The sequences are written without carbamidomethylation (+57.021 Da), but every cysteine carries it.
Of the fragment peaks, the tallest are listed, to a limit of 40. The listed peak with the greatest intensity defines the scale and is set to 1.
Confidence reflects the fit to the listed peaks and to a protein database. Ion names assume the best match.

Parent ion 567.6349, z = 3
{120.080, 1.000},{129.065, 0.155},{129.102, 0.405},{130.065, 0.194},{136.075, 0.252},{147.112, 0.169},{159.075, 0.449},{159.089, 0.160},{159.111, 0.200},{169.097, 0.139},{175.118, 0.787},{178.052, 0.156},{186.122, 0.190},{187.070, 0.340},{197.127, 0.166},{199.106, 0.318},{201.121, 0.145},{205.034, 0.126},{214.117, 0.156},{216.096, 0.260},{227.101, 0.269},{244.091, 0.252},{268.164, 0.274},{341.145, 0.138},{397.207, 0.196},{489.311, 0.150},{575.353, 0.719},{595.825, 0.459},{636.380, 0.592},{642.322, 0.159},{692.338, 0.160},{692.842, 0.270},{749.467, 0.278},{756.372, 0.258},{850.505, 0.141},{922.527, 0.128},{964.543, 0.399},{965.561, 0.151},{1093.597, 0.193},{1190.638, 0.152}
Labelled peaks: 120.08 -> F immonium, 175.12 -> y1, 199.11 -> internal-PE-CO, 216.10 -> internal-TN, 227.10 -> internal-PE, 244.09 -> internal-EN, 268.16 -> a3, 341.15 -> internal-NPE, 397.21 -> b4, 489.31 -> y4, 595.83 -> y10²⁺, 636.38 -> y5, 749.47 -> y6, 850.51 -> y7, 964.54 -> y8, 1093.60 -> y9, 1190.64 -> y10
Matches:
* (pyro)-QAITNPENTIFSVKR | firm
Intensity explained: 53% | Bonds covered: 9 of 14 | Organism: Nitrospira moscoviensis | Measured neutral mass: 1699.883 Da | Stretches of unproven order: Q1-T4, S12-K14

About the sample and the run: This one is from Nitrospira moscoviensis. Sample details: run type: fraction series; strain: M-1; genome: NZ_CP011801.1; material: cells; medium: NOB mineral salts medium with nitrite; setting: membrane bioreactor, steady state; extract: soluble protein fraction, high pH reversed-phase fractionated; fraction: high pH fraction 6. Peptides were generated by digestion with trypsin. Instrument for these spectra: Q Exactive.